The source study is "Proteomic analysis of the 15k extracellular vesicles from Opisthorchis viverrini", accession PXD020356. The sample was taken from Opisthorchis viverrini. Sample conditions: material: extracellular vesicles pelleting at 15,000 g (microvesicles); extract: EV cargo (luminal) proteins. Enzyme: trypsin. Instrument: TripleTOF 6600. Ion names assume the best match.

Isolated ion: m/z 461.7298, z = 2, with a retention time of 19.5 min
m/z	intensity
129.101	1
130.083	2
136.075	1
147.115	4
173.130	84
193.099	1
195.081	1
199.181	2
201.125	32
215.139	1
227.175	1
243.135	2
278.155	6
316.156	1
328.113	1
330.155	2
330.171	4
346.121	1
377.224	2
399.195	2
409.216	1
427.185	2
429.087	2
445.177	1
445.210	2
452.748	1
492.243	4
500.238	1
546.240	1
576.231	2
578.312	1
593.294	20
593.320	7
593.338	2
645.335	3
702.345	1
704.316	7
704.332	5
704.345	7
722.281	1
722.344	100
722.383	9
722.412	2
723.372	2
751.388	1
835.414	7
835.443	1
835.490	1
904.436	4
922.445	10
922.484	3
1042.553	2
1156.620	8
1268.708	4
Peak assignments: 147.115 [y_1], 278.155 [y_2], 377.224 [y_3], 492.243 [y_4], 593.294 [y_5], 722.344 [y_6], 835.414 [y_7], 201.125 [b_2], 330.171 [b_3], 546.240 [b_5], 129.101 [y_1-H2O], 704.332 [y_6-H2O], 409.216 [y_7-H2O^2], 173.130 [a_2], 215.139 [internal-LE-CO], 243.135 [internal-LE]
Best match: SLETDVMK, confident
PTMs: none | Error: -2.9 ppm | Intensity explained: 73% | Backbone bonds with an ion: 7 of 7 | Observed mass: 921.445 Da